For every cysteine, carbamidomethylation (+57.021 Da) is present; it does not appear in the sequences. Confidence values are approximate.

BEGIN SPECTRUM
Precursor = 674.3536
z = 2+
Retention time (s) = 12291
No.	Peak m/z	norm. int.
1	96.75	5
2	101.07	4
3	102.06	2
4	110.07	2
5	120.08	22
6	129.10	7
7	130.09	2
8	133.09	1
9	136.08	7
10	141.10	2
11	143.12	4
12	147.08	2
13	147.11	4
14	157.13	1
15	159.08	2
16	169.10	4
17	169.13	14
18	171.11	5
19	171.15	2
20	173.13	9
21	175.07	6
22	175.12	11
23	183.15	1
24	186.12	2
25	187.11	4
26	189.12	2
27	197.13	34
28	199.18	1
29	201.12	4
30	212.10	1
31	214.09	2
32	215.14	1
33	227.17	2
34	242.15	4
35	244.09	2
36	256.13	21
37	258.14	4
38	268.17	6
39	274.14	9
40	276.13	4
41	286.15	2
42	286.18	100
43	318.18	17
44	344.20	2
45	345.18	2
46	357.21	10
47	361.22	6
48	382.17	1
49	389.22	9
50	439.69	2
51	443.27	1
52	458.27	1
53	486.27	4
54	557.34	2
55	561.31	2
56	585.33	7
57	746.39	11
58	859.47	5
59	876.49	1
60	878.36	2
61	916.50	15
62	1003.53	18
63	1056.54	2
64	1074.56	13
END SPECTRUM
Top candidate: SSVASGLANSLWR, 0.99
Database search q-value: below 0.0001; From protein: Uncharacterized protein (TRIADDRAFT_58025, B3S2H3); Location: 134-146; Residues whose order the peaks leave open: A8-N9, S10-W12
Peaks accounted for:
a2	147.08
b2	175.07
y1	175.12
internal-GLA	242.15
b3-18	256.13
internal-SVA	258.14
b3	274.14
b4	345.18
y4	561.31
y6	746.39
y7	859.47
y8	916.50
y9	1003.53
y10	1074.56

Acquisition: The sample analysed here came from Trichoplax sp. H2. Recorded for this sample: material: whole animals. Proteolytic enzyme: trypsin. These are HCD spectra acquired on Q Exactive.